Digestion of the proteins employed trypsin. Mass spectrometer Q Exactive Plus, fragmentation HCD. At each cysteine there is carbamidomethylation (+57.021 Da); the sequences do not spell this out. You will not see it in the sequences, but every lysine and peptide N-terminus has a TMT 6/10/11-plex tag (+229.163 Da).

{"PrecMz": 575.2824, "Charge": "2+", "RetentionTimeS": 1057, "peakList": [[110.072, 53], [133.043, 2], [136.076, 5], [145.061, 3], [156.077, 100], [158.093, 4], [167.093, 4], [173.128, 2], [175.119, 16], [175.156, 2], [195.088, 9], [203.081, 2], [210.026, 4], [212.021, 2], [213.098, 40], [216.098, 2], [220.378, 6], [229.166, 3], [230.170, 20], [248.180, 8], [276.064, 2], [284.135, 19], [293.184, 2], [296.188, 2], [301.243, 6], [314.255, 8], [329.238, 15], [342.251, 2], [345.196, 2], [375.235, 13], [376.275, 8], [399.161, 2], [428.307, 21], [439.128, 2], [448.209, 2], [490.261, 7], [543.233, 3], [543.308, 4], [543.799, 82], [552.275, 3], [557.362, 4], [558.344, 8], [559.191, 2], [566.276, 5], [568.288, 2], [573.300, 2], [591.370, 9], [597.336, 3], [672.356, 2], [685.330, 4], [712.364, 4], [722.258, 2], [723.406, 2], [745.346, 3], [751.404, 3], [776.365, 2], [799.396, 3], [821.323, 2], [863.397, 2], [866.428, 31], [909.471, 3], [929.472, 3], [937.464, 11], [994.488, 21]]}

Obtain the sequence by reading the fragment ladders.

A precursor at m/z 575.2824 with charge 2+ means a neutral mass of 1148.550 Da.

y ions in order from the C-terminus, measured from water plus a proton (19.018):
y1 156.077: +137.059 = H
y2 213.098: +57.021 = G
y3 284.135: +71.037 = A
y4 399.161: +115.026 = D
y5 559.191: +160.030 = C(+57.02)
y6 722.258: +163.067 = Y
y7 821.323: +99.065 = V
From the final y ion to the full peptide (MH+): 328.23 = V with the terminal +229.16

With a proton (1.007) as the starting point, the b ladder from the N-terminus reads:
b1 329.238: +328.231 = V with the terminal +229.16
b2 428.307: +99.069 = V
b3 591.370: +163.063 = Y
b4 751.404: +160.034 = C(+57.02)
b5 866.428: +115.024 = D
b6 937.464: +71.036 = A
b7 994.488: +57.024 = G
Remaining mass between the last b ion and MH+ - H2O: 137.06 = H

The peptide that matches is VVYCDAGH, with a calculated mass of 1148.549 Da.

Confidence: almost certain, 99%
Fragment ions:
* 110.072 = imm. H
* 133.043 = imm. C(cam)
* 136.076 = imm. Y
* 156.077 = y1
* 195.088 = y2-H2O
* 213.098 = y2
* 230.170 = tag ion
* 276.064 = int CD
* 284.135 = y3
* 301.243 = a1
* 329.238 = b1
* 399.161 = y4
* 428.307 = b2
* 439.128 = int YCD
* 559.191 = y5
* 566.276 = prec-H2O^2
* 591.370 = b3
* 722.258 = y6
* 723.406 = a4
* 751.404 = b4
* 821.323 = y7
* 866.428 = b5
* 909.471 = a6
* 937.464 = b6
* 994.488 = b7